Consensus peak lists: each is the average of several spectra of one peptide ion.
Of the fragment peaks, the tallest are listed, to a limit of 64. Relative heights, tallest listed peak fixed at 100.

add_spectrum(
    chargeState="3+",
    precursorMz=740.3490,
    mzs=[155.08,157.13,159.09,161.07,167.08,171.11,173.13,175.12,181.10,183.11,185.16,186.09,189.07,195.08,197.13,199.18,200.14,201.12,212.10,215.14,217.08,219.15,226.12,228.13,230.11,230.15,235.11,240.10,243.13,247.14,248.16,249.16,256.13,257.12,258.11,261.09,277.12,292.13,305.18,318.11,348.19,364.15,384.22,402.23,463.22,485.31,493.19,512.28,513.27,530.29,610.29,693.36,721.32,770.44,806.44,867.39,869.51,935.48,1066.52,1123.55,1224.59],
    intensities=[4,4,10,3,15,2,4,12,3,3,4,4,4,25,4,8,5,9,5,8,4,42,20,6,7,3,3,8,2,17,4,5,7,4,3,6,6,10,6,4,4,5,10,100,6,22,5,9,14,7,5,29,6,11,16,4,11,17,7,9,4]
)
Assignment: FVTDFEQQTGMEIYQPGTK - firm, 99%
Modified residues: none
Elemental formula: C99H147N23O33S
Monoisotopic mass: 2218.0252 Da
Bonds covered: 15 of 18
Protein match: NAD-dependent dihydropyrimidine dehydrogenase subunit PreT (preT, P76440)
Species: Escherichia coli
Residues whose order the peaks leave open: F1-V2, E6-Q7, T18-K19
Peak assignments: y4 at 402.23; a2 at 219.15; y6 at 693.36; internal-QP at 226.12; b2 at 247.14; y8 at 935.48; y7 at 806.44; y5-NH3 at 513.27; y4-H2O at 384.22; internal-YQ at 292.13; internal-VT at 201.12; y10 at 1123.55; y5-H2O at 512.28; internal-EQ-H2O at 240.10; internal-EI-CO at 215.14; internal-PGT at 256.13; y9 at 1066.52; internal-QT at 230.11; y5 at 530.29; b4 at 463.22; internal-ME at 261.09; y3 at 305.18; internal-FE at 277.12; b6-H2O at 721.32; internal-QT-H2O at 212.10; internal-TDF at 364.15; b5 at 610.29; internal-TDFE at 493.19; internal-TD at 217.08; y11 at 1224.59; internal-PG at 155.08; internal-GM at 189.07; b3 at 348.19; y2 at 248.16; internal-VT-CO at 173.13; internal-QQ at 257.12; b7 at 867.39; internal-GME at 318.11; internal-EQ at 258.11; y2-H2O at 230.15; internal-GM-CO at 161.07; internal-VT-H2O at 183.11; internal-EI at 243.13

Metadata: Organism of origin: Escherichia coli. Fragmentation was carried out by HCD.